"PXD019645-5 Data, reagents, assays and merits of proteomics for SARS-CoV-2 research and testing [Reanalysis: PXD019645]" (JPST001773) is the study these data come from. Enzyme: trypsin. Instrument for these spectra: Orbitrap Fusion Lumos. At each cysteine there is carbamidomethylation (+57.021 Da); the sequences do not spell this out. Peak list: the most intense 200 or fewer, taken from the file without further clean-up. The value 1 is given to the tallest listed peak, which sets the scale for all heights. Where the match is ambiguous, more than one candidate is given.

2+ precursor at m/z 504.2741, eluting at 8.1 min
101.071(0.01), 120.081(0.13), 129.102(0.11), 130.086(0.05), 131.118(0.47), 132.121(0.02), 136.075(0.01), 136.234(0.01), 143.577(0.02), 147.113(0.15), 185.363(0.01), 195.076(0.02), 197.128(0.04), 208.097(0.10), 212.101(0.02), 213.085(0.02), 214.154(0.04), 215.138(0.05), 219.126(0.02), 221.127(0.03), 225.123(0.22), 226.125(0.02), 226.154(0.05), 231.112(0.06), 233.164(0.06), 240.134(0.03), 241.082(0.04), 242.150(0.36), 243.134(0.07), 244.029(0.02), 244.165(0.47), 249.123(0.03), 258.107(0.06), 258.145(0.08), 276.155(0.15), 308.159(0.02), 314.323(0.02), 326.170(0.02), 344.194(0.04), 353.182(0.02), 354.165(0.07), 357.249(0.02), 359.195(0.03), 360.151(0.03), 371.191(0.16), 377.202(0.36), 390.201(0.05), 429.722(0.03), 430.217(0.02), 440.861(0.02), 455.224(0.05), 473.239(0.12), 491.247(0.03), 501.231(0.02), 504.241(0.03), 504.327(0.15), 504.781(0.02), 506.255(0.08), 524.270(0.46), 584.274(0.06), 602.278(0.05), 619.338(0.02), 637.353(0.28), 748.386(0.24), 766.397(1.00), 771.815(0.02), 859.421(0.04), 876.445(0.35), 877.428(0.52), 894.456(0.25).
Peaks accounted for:
147.113 y1 +K
276.155 y2 +E
377.202 y3 +T
524.270 y4 +F
637.353 y5 +I
766.397 y6 +E
894.456 y7 +Q
242.150 b2 +LQ
371.191 b3 +E
129.102 y1-H2O
130.086 y1-NH3
258.145 y2-H2O
359.195 y3-H2O
506.255 y4-H2O
619.338 y5-H2O
748.386 y6-H2O
876.445 y7-H2O
877.428 y7-NH3
225.123 b2-NH3
353.182 b3-H2O
354.165 b3-NH3
214.154 a2
215.138 internal EI-CO
221.127 internal FT-CO
231.112 internal FT-H2O
243.134 internal EI
249.123 internal FT
258.107 internal QE
390.201 internal EIF
491.247 internal EIFT
101.071 imm(Q)
120.081 imm(F)
226.125 b2-NH3 iso1
Possible sequences:
1) LQEIFTEK, 99%
Mods: none | Chemical formula: C46H74N10O15 | Precursor mass error: +0.1 ppm | Explained intensity: 72% | Neutral mass: 1006.534 Da | Order taken from the database: none